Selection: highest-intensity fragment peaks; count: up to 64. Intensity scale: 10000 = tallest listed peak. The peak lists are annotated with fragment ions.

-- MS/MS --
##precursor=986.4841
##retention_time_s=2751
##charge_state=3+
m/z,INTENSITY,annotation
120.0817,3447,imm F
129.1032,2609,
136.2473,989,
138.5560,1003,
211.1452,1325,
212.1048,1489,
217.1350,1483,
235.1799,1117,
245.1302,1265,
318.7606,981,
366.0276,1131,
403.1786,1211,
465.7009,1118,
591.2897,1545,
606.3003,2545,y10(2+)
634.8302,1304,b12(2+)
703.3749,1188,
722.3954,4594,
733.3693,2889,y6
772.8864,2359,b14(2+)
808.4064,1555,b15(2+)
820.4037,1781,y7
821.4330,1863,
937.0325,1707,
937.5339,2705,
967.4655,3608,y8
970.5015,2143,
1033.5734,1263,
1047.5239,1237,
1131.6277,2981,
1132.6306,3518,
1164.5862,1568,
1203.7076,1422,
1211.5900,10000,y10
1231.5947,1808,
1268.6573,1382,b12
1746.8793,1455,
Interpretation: IGDVLAERDGLEFEAMPFFSPENFAR (probable, 90%)
Formula: C134H197N33O41S
Calculated monoisotopic mass: 2956.4065 Da
Cleavages seen: 7 of 25
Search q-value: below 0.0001
From protein: Peptide chain release factor 3 (prfC, A0A8S0Y386)
Location: 396-421
Residues whose order the peaks leave open: I1-E12, F13-E14, P17-F18, P21-R26

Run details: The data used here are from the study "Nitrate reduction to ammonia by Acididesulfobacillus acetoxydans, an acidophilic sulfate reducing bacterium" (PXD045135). The analysed material came from Acididesulfobacillus acetoxydans. Conditions of this sample: strain: DSM 29876; material: cells; medium: anoxic basal medium with glycerol and yeast extract; time: mid-exponential phase; treatment: nitrate as electron acceptor (20 mM nitrate). The protein sample was treated with trypsin for digestion. Mass spectrometer: Orbitrap Exploris 480. Fragmentation method: HCD.